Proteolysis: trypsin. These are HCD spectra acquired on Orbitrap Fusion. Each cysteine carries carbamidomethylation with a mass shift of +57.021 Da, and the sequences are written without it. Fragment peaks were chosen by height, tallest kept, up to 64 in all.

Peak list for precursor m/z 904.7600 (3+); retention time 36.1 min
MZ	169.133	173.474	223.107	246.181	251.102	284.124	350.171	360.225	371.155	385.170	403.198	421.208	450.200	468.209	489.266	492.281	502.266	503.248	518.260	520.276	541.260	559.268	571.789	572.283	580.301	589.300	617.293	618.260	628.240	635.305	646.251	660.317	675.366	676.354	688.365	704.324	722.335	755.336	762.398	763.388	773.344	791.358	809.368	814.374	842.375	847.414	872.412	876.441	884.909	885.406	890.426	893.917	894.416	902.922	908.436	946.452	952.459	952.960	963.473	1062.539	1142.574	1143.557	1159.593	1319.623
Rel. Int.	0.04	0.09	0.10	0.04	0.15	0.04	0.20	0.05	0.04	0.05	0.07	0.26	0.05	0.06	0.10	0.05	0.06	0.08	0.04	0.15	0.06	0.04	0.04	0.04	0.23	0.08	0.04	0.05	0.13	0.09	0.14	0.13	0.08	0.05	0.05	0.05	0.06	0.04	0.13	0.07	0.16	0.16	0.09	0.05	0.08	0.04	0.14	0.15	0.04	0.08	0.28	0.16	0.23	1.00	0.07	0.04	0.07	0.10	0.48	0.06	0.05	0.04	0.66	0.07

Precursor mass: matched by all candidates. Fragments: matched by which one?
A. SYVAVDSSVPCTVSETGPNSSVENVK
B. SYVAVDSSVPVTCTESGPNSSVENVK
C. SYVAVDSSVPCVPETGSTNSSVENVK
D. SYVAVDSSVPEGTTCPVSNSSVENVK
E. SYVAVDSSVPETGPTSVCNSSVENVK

D, SYVAVDSSVPEGTTCPVSNSSVENVK. How many b and y ions match? 16 for A, 17 for B, 16 for C, 22 for D and 16 for E.

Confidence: 99%
Assigned peaks: y2 = 246.181, y3 = 360.225, y4 = 489.266, y6 = 675.366, y7 = 762.398, y8 = 876.441, y9 = 963.473, y10 = 1062.539, y11 = 1159.593, y11^2 = 580.301, y12 = 1319.623, y12^2 = 660.317, y17^2 = 902.922, y18^2 = 952.459, b2 = 251.102, b3 = 350.171, b4 = 421.208, b5 = 520.276, b6 = 635.305, b7 = 722.335, b8 = 809.368, b9 = 908.436, y9-17 = 946.452, y11-17 = 1142.574, y11-17^2 = 571.789, y17-18^2 = 893.917, y17-17^2 = 894.416, b4-18 = 403.198, b5-18 = 502.266, b6-18 = 617.293, b7-18 = 704.324, b8-18 = 791.358, b9-18 = 890.426, a2 = 223.107, a5 = 492.281, internal-PEG = 284.124, internal-PEGT = 385.170, internal-PEGTTC = 646.251, y18^2 iso1 = 952.960